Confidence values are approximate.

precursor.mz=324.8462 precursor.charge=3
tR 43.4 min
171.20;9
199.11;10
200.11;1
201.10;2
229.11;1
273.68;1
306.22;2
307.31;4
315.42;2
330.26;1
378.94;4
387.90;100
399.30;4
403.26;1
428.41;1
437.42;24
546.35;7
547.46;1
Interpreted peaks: 387.90 -> y6(2+), 437.42 -> y7(2+), 199.11 -> b2, 171.20 -> a2, 546.35 -> y4, 399.30 -> y3, 378.94 -> y6-H2O(2+), 547.46 -> y4 iso1
Putative peptide: VVDIFSHR (prob. 99%)
Chemical formula: C44H69N13O12 | Intensity explained: 90% | Backbone bonds with an ion: 4 of 7 | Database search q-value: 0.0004 | Taxon: Bacteroides thetaiotaomicron | Neutral mass: 971.517 Da | Order not fixed by the main ion series: D3-I4, S6-R8

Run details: Taxonomy: Bacteroides thetaiotaomicron. Bacteroides thetaiotaomicron strain 3731 was grown on seaweed-derived carrageenan or galactose as the sole carbon source, in triplicate. Soluble, secreted and membrane proteomes were enriched and analysed by LC-MS/MS to find proteins used in seaweed polysaccharide degradation. Experimental condition: strain: 3731. Proteolysis was carried out with trypsin. Acquired on LTQ Orbitrap Classic with CID. Low-resolution MS/MS; allow 0.5 m/z on fragment masses.